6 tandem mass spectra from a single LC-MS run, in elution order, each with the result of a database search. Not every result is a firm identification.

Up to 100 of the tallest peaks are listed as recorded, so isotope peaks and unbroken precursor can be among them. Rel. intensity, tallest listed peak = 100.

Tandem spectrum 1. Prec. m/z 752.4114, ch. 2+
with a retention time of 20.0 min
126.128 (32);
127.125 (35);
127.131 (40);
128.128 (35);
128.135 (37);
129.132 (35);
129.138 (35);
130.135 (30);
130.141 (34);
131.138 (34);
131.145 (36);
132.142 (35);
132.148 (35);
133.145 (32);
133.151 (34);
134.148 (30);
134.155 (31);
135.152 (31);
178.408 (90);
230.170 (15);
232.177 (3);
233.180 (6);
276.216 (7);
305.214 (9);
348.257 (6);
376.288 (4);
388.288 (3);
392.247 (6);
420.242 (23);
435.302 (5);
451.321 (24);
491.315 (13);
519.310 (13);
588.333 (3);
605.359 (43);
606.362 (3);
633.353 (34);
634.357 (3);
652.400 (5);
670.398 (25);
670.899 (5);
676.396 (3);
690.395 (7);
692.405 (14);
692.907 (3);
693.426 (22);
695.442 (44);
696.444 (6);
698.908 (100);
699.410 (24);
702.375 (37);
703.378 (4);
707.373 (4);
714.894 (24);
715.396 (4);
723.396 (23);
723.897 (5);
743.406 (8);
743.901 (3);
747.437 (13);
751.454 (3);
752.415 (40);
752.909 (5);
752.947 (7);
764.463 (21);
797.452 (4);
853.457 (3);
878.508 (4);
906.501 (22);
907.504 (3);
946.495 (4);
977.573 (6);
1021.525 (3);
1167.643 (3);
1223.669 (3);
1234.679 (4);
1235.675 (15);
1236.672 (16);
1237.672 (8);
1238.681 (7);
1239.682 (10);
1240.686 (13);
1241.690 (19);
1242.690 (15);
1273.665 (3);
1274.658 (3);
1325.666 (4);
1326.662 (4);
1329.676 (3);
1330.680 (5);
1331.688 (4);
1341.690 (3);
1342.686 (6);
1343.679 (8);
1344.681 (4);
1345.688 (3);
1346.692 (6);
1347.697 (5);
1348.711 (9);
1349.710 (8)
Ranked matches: {"(+304.21)-GMVDNMTK(+304.21)": "85%"}
Matched intensity: 43%
What each peak is: 126.128 = reporter, 127.125 = reporter, 127.131 = reporter, 128.128 = reporter, 128.135 = reporter, 129.132 = reporter, 129.138 = reporter, 130.135 = reporter, 130.141 = reporter, 131.138 = reporter, 131.145 = reporter, 132.142 = reporter, 132.148 = reporter, 133.145 = reporter, 133.151 = reporter, 134.148 = reporter, 134.155 = reporter, 135.152 = reporter, 305.214 = tag ion, 451.321 = y1, 707.373 = b4, 743.406 = prec-H2O²⁺, 743.901 = prec-H2O²⁺ iso1, 752.415 = prec²⁺, 797.452 = y4

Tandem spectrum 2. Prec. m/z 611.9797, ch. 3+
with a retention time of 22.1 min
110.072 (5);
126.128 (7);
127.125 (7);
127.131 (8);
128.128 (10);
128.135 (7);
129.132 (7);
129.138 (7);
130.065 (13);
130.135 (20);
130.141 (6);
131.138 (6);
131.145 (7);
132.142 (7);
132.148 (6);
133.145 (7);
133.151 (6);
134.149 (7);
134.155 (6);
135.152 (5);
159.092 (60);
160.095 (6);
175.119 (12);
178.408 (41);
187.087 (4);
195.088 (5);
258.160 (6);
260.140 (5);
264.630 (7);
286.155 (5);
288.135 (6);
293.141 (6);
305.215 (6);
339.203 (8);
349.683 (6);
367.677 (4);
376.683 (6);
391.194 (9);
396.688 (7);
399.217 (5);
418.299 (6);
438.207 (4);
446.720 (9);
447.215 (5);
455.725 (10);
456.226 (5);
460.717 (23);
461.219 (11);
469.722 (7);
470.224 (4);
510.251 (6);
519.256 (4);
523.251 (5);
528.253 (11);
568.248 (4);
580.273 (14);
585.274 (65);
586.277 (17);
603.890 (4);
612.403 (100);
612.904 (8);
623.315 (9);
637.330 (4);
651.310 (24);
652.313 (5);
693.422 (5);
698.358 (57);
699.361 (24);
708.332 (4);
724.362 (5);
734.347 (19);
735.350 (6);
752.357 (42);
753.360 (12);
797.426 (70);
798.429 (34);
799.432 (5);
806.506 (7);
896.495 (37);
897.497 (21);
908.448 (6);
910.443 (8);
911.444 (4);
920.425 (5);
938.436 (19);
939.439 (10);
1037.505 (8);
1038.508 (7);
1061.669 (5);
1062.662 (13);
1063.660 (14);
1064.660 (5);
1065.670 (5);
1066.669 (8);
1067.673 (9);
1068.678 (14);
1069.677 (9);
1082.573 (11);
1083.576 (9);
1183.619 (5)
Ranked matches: {"(+304.21)-DCGATWVVLGHSER": "99%"}
Matched intensity: 68%
What each peak is: 110.072 = imm(H), 126.128 = reporter, 127.125 = reporter, 127.131 = reporter, 128.128 = reporter, 128.135 = reporter, 129.132 = reporter, 129.138 = reporter, 130.135 = reporter, 130.141 = reporter, 131.138 = reporter, 131.145 = reporter, 132.142 = reporter, 132.148 = reporter, 133.145 = reporter, 133.151 = reporter, 134.149 = reporter, 134.155 = reporter, 135.152 = reporter, 159.092 = imm(W), 160.095 = imm(W) iso1, 175.119 = y1, 195.088 = internal GH, 258.160 = internal WV-CO, 260.140 = internal TW-CO, 264.630 = y4²⁺, 286.155 = internal WV, 288.135 = internal TW, 293.141 = y5²⁺, 305.215 = tag ion, 349.683 = y6²⁺, 391.194 = y3, 399.217 = y7²⁺, 523.251 = b2, 528.253 = y4, 568.248 = y5-NH3, 580.273 = b3, 585.274 = y5, 586.277 = y5 iso1, 623.315 = a4, 651.310 = b4, 652.313 = b4 iso1, 698.358 = y6, 699.361 = y6 iso1, 724.362 = a5, 734.347 = b5-H2O, 735.350 = b5-H2O iso1, 752.357 = b5, 753.360 = b5 iso1, 797.426 = y7, 798.429 = y7 iso1, 799.432 = y7 iso2, 896.495 = y8, 897.497 = y8 iso1, 910.443 = a6, 911.444 = a6 iso1, 920.425 = b6-H2O, 938.436 = b6, 939.439 = b6 iso1, 1037.505 = b7, 1038.508 = b7 iso1, 1082.573 = y9, 1083.576 = y9 iso1, 1183.619 = y10

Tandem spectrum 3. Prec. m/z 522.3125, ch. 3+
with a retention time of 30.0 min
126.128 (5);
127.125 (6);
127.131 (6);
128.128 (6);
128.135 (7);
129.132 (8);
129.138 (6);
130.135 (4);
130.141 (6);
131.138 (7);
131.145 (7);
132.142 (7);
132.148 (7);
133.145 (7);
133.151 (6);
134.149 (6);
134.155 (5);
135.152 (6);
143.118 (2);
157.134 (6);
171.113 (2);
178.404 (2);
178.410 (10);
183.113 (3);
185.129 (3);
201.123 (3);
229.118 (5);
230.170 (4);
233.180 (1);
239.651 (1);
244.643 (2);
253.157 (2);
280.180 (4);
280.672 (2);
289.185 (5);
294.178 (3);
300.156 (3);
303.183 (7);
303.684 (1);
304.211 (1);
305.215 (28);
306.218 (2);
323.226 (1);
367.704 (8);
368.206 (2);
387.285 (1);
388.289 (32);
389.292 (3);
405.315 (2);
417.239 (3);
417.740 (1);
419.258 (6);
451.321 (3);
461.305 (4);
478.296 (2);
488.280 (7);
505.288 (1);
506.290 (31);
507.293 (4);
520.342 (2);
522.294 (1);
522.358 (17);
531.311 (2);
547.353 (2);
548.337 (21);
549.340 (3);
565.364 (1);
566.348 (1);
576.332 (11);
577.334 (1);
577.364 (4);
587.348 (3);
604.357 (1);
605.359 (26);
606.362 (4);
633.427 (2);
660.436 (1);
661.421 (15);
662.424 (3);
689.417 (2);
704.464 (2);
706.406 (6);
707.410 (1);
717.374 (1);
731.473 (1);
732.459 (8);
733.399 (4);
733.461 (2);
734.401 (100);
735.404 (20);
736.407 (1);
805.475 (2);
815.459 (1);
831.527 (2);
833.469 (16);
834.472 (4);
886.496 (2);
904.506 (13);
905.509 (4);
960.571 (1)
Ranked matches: {"(+304.21)-NSVEVALN(-17.03)K(+304.21)": "75%"}
What each peak is: 126.128 = reporter, 127.125 = reporter, 127.131 = reporter, 128.128 = reporter, 128.135 = reporter, 129.132 = reporter, 129.138 = reporter, 130.135 = reporter, 130.141 = reporter, 131.138 = reporter, 131.145 = reporter, 132.142 = reporter, 132.148 = reporter, 133.145 = reporter, 133.151 = reporter, 134.149 = reporter, 134.155 = reporter, 135.152 = reporter, 143.118 = internal VA-CO, 157.134 = internal AL-CO, 171.113 = internal VA, 185.129 = internal AL, 201.123 = internal VE-CO, 229.118 = internal VE, 300.156 = internal EVA, 305.215 = tag ion, 306.218 = tag ion iso1, 419.258 = b1, 451.321 = y1, 478.296 = a2, 488.280 = b2-H2O, 506.290 = b2, 507.293 = b2 iso1, 531.311 = y2-NH3, 548.337 = y2, 549.340 = y2 iso1, 577.364 = a3, 587.348 = b3-H2O, 605.359 = b3, 606.362 = b3 iso1, 661.421 = y3, 662.424 = y3 iso1, 706.406 = a4, 707.410 = a4 iso1, 717.374 = b4-NH3, 732.459 = y4, 733.461 = y4 iso1, 734.401 = b4, 735.404 = b4 iso1, 736.407 = b4 iso2, 805.475 = a5, 815.459 = b5-H2O, 831.527 = y5, 833.469 = b5, 834.472 = b5 iso1, 886.496 = b6-H2O, 904.506 = b6, 905.509 = b6 iso1, 960.571 = y6

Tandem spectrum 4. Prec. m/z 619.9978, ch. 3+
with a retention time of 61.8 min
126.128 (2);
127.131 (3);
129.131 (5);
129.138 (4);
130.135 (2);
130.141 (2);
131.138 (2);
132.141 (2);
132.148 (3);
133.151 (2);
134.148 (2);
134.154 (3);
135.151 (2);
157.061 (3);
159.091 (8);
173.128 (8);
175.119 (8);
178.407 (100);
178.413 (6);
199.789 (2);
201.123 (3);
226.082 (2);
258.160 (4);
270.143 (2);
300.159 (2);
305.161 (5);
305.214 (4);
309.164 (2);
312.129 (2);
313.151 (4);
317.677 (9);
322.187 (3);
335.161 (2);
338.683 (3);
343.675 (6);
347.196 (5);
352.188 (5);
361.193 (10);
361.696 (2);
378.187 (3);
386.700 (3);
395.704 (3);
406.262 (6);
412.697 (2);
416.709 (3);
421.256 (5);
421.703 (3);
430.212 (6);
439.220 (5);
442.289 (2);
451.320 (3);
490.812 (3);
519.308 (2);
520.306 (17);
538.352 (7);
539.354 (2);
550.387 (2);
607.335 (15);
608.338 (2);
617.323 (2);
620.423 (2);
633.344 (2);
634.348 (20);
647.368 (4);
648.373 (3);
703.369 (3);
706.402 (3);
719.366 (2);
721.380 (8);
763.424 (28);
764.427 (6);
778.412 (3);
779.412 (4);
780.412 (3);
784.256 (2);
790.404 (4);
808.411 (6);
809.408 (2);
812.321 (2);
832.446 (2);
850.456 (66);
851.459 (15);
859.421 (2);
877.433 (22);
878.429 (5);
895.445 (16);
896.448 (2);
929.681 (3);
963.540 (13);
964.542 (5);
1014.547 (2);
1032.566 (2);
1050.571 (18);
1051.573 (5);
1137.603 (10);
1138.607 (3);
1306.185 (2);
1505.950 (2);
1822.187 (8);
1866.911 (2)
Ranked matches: {"(+304.21)-TNNSSSISGVWVFR": "99%"}
Matched intensity: 59%
What each peak is: 126.128 = reporter, 127.131 = reporter, 129.131 = reporter, 129.138 = reporter, 130.135 = reporter, 130.141 = reporter, 131.138 = reporter, 132.141 = reporter, 132.148 = reporter, 133.151 = reporter, 134.148 = reporter, 134.154 = reporter, 135.151 = reporter, 159.091 = imm(W), 173.128 = internal SI-CO, 175.119 = y1, 201.123 = internal SI, 305.161 = y2-NH3, 305.214 = tag ion, 322.187 = y2, 406.262 = b1, 421.256 = y3, 520.306 = b2, 607.335 = y4, 608.338 = y4 iso1, 617.323 = b3-NH3, 634.348 = b3, 703.369 = b4-H2O, 706.402 = y5, 721.380 = b4, 763.424 = y6, 764.427 = y6 iso1, 780.412 = a5, 790.404 = b5-H2O, 808.411 = b5, 809.408 = b5 iso1, 832.446 = y7-H2O, 850.456 = y7, 851.459 = y7 iso1, 877.433 = b6-H2O, 878.429 = b6-H2O iso1, 895.445 = b6, 896.448 = b6 iso1, 963.540 = y8, 964.542 = y8 iso1, 1032.566 = y9-H2O, 1050.571 = y9, 1051.573 = y9 iso1, 1137.603 = y10, 1138.607 = y10 iso1

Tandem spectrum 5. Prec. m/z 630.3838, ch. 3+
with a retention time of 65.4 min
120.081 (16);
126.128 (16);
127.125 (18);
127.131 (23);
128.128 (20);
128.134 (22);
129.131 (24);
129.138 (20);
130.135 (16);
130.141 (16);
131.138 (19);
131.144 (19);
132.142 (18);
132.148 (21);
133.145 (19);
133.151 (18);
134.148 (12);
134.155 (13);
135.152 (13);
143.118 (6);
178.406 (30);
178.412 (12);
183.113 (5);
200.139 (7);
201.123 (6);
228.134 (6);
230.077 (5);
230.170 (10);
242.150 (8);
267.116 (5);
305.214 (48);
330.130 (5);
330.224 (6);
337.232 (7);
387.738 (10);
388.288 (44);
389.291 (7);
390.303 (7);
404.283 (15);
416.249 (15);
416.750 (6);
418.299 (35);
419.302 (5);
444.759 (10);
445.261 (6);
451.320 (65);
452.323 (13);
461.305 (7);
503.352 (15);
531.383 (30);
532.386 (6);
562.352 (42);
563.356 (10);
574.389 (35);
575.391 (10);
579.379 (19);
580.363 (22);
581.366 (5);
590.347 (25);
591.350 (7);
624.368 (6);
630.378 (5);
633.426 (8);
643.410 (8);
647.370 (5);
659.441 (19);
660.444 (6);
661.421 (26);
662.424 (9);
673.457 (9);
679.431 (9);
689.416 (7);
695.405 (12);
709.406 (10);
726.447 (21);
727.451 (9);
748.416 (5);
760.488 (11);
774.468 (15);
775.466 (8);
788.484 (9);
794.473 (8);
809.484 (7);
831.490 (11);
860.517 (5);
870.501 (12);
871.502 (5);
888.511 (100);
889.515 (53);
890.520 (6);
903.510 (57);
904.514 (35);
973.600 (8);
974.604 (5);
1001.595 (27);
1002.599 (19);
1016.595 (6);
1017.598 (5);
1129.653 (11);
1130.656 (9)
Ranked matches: no peptide assigned

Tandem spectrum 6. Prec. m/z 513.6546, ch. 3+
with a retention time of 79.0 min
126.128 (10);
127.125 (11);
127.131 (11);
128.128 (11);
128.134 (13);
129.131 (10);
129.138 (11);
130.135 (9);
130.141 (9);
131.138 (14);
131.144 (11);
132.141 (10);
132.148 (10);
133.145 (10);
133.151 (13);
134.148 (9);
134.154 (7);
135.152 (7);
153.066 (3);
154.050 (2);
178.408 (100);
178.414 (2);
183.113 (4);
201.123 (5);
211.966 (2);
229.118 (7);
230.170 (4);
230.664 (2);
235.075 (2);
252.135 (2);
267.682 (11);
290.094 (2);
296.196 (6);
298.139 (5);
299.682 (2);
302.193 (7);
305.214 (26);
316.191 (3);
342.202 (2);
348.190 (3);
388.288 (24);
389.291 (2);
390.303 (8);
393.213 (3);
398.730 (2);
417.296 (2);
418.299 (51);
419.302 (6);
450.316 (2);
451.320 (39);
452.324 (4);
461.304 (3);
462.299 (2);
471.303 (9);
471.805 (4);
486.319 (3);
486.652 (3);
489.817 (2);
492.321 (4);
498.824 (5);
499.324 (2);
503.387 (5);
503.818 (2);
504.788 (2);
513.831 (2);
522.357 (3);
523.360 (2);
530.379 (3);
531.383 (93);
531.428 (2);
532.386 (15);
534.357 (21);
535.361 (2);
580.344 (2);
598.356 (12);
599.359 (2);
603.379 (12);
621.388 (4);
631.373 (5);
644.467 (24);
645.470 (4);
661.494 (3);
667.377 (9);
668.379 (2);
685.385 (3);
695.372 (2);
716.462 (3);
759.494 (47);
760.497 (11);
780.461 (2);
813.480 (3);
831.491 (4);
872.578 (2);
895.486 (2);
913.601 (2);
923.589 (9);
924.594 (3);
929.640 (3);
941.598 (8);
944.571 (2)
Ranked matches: {"(+304.21)-LILDLS(-18.01)M(+15.99)K(+304.21)": "90%"}
Matched intensity: 73%
What each peak is: 126.128 = reporter, 127.125 = reporter, 127.131 = reporter, 128.128 = reporter, 128.134 = reporter, 129.131 = reporter, 129.138 = reporter, 130.135 = reporter, 130.141 = reporter, 131.138 = reporter, 131.144 = reporter, 132.141 = reporter, 132.148 = reporter, 133.145 = reporter, 133.151 = reporter, 134.148 = reporter, 134.154 = reporter, 135.152 = reporter, 183.113 = internal LS(-18.01), 201.123 = internal LD-CO, 229.118 = internal LD, 267.682 = y2-CH4SO²⁺, 298.139 = internal DLS(-18.01), 299.682 = y2²⁺, 305.214 = tag ion, 342.202 = internal ILD, 390.303 = a1, 418.299 = b1, 419.302 = b1 iso1, 451.320 = y1, 452.324 = y1 iso1, 492.321 = prec-CH4SO³⁺, 503.387 = a2, 504.788 = y6²⁺, 531.383 = b2, 532.386 = b2 iso1, 534.357 = y2-CH4SO, 535.361 = y2-CH4SO iso1, 580.344 = y2-H2O, 598.356 = y2, 599.359 = y2 iso1, 603.379 = y3-CH4SO, 644.467 = b3, 645.470 = b3 iso1, 667.377 = y3, 668.379 = y3 iso1, 716.462 = y4-CH4SO, 759.494 = b4, 760.497 = b4 iso1, 780.461 = y4, 831.491 = y5-CH4SO, 872.578 = b5, 895.486 = y5, 913.601 = a6, 923.589 = b6-H2O, 924.594 = b6-H2O iso1, 941.598 = b6, 944.571 = y6-CH4SO

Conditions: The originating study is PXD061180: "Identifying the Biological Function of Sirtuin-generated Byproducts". The sample comes from Homo sapiens. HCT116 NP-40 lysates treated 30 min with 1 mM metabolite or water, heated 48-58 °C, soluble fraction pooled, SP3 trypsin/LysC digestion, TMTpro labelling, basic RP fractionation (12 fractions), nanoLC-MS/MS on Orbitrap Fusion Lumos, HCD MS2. The proteins were cleaved with trypsin. MS instrument: Orbitrap Fusion Lumos | fragmentation: HCD.